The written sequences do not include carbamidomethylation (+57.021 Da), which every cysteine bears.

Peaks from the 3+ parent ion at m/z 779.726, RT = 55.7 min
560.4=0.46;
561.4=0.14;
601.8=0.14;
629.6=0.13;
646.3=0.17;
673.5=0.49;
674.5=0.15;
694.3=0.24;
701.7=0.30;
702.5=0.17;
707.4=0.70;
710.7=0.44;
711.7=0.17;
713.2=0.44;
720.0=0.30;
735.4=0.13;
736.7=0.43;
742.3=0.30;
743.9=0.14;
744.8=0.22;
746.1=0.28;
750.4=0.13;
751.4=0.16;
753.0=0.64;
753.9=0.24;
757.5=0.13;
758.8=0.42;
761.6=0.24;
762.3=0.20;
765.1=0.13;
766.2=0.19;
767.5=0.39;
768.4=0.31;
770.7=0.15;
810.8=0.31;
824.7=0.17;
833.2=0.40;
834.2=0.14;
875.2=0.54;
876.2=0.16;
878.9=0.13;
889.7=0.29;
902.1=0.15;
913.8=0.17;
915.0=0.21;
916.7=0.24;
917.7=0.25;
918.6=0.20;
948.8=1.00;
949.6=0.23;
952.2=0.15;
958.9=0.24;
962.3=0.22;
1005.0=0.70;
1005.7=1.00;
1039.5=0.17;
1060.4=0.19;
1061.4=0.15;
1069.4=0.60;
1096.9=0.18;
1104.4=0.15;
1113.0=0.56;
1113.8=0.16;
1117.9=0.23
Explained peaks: 560.4: y5+, 673.5: y6+ +I, 917.7: y8+ +ML, 710.7: y12++, 810.8: y14++ +AE, 875.2: y15++ +E, 948.8: y16++ +M(+15.99), 1069.4: y18++ +QL, 713.2: y18+++, 1113.0: y19++ +S, 833.2: b14++, 889.7: b15++ +I, 1039.5: b18++ +GEL, 1005.0: y17++ or y9+, 561.4: y5+ isotope, 674.5: y6+ isotope
Top hit: ISQLM(+15.99)EAEQRMSMLIGELNK (95%)
PTMs: oxidation on M5
Elemental formula: C97H169N27O33S3
Calculated mass: 2336.1538 Da
Explained intensity: 37%
Bonds covered: 10 of 19
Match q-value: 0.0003
Protein's organism: Bacillus subtilis
Precursor neutral mass: 2336.156 Da

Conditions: Source organism: Bacillus subtilis subsp. subtilis str. 168. Recorded for this sample: strain: 168 trp+; material: cells (intracellular proteins); extract: Lys-C digest; method: LTQ Orbitrap Elite, CID. Peptides were fragmented with CID. Low-resolution MS/MS; allow 0.5 m/z on fragment masses.